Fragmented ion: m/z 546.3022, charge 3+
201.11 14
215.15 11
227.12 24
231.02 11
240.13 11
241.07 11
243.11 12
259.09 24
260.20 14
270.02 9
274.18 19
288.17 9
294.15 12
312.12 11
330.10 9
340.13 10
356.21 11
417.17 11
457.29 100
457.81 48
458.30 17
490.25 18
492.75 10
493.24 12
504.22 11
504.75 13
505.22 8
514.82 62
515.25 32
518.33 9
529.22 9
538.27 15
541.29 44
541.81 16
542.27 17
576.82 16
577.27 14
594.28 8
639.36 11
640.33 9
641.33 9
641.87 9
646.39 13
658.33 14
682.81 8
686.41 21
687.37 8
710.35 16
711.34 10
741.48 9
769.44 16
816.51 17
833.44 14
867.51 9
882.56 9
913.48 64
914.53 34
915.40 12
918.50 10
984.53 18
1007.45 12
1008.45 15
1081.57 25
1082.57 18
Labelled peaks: y2 274.18, y4 518.33, y5 646.39, y7 816.51, y8 913.48, y8²⁺ 457.29, y9 984.53, y9²⁺ 493.24, y10 1081.57, y10²⁺ 541.29, y11²⁺ 576.82, y12²⁺ 641.33, b2 227.12, b3 356.21, b13²⁺ 682.81, b5-H2O 538.27, y8 iso1 914.53, y10 iso1 1082.57
Candidate sequences:
1. IIEEAPAPGIKS[+27.9949]EVR (very likely)
PTMs: formylation on S12; Molecular formula: C72H121N19O24; Calculated monoisotopic mass: 1635.8832 Da; Share of listed intensity explained: 40%; Bonds covered: 10 of 14; From protein: Methylcrotonoyl-CoA carboxylase subunit alpha, mitochondrial (MCCC1, Q96RQ3); Observed mass: 1635.885 Da

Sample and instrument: The biological source of the sample is Homo sapiens. The digest was prepared with trypsin. Instrument: LTQ Orbitrap (fragmentation by HCD). Expect fragment mass errors of up to 0.5 m/z.